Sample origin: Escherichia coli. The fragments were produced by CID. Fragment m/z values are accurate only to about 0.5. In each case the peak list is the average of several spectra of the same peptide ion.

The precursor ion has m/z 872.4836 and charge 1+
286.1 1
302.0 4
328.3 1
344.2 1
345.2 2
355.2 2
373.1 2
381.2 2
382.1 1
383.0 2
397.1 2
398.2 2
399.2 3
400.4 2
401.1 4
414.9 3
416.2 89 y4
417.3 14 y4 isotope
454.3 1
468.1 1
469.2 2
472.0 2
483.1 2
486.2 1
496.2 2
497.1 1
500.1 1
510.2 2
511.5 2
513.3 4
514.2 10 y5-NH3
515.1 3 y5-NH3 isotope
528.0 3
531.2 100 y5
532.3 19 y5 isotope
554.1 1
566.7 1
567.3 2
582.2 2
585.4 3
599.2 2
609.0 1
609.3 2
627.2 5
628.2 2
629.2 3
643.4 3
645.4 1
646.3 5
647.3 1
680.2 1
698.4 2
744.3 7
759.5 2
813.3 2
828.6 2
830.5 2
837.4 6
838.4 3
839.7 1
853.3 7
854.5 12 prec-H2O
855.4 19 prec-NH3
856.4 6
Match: IIDDAVAR [confident, 99%]
Chemical formula: C37H65N11O13
Calculated mass: 871.4763 Da
Organism: Escherichia coli
Order not shown by the fragments: I1-D3, A5-R8